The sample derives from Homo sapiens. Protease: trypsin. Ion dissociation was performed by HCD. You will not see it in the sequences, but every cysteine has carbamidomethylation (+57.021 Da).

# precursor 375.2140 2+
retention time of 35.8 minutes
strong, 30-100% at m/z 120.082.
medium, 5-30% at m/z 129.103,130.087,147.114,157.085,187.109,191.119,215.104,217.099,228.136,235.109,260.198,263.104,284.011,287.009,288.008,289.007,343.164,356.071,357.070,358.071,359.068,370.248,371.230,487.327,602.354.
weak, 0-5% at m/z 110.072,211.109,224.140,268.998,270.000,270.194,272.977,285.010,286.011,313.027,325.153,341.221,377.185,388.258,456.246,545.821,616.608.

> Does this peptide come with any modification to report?
None to report.

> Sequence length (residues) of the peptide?
The peptide is 6 residues long.

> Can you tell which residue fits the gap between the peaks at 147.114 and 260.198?
The gap equals 113.084 and corresponds to leucine or isoleucine (L/I), which has a residue mass of 113.084.

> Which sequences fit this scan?
1) FDVQLK, probability 99%

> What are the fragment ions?
immonium F (120.08) | y1-H2O (129.10) | y1-NH3 (130.09) | y1 (147.11) | internal-DV-CO (187.11) | internal-DV (215.10) | internal-VQ (228.14) | a2 (235.11) | y2 (260.20) | b2 (263.10) | internal-VQL (341.22) | internal-DVQ (343.16) | y3-H2O (370.25) | y3-NH3 (371.23) | y3 (388.26) | internal-DVQL (456.25) | y4 (487.33) | y5 (602.35)

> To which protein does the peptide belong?
Small ribosomal subunit protein uS8 (RPS15A, P62244), residues 79 to 84.

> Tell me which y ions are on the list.
y1, y2, y3, y4 and y5.

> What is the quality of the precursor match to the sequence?
Calculated m/z 375.2132 implies an error of +2.0 ppm.

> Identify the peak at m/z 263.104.
You are looking at b2 at m/z 263.104, which corresponds to the first 2 residues (FD), charge 1+.